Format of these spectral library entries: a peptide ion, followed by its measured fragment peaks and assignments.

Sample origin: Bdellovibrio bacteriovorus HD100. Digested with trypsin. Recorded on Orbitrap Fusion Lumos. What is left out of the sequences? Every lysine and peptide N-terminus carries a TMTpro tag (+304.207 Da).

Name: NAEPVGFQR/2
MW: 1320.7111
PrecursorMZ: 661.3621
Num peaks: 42
226.8120 15
226.8288 31
230.1703 6
254.1494 4 internal-PVG
273.1140 2
273.5288 2
286.1514 7 y2-NH3
303.1780 4 y2
305.2139 5 whole tag
344.6631 3
347.1636 3
373.2226 3
387.9184 3
419.2570 8 b1
436.2564 6
451.3192 5
490.2409 4 y4-NH3
490.2948 8 b2
507.2670 3 y4
533.3438 5
591.3432 8 a3
618.3358 3
619.3370 29 b3
631.8174 3
652.8513 6 p-NH3^2
686.3624 9 y6-NH3
703.3885 40 y6
740.3495 3
745.2670 6
787.4600 4 a5
815.4577 8 b5
872.4829 14 b6
903.4663 8 y8
1017.5123 3
1019.5496 4 b7
1092.5560 6
1143.5625 8
1149.5800 7
1160.5835 40
1161.5826 71
1164.5919 100
1166.6023 28
Probability correct: 0.99

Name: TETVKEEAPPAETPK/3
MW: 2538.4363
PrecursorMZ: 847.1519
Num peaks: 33
162.1441 5
226.8218 100
230.1707 7
243.3879 7
247.4356 4
297.0791 5
394.2553 5
451.3192 7 y1
522.3062 27 y7^2
548.3721 45 y2
587.8745 5
611.3254 5
649.4250 7 y3
713.4086 24 b7^2
734.9318 11
735.4240 6 b4
745.3497 8
748.9258 30 b8^2
778.4611 5 y4
815.4366 5
841.4743 6 p-NH3^3
889.4846 5
946.5486 13 y6
1028.3204 5
1043.6041 25 y7
1156.1606 5
1184.6625 5
1192.6667 11
1193.1719 24
1425.8098 5 b7
1497.8398 8
2149.0083 5
2230.2046 7
Probability correct: 0.99